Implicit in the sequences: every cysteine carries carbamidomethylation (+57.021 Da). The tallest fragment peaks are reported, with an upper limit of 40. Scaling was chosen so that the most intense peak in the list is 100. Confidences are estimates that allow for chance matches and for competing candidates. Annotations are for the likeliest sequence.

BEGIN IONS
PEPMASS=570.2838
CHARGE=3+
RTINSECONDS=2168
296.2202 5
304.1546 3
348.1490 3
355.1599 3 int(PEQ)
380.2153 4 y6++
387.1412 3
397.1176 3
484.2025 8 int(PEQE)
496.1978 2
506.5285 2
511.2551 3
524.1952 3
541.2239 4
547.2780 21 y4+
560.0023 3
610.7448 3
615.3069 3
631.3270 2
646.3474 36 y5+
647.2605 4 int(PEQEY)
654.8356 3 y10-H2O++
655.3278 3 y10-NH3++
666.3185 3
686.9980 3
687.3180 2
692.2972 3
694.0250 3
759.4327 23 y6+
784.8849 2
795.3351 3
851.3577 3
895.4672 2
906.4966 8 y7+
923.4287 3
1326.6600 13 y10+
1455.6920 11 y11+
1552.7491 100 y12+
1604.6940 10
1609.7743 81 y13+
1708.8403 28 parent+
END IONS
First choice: VGPEQEYFIVDREK [0.99]
PTMs: none
Formula: C77H117N19O25
Calculated monoisotopic mass: 1707.8468 Da
Precursor mass error: -10.1 ppm
Matched intensity: 82%
Precursor neutral mass: 1707.830 Da

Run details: Digestion of the proteins employed trypsin.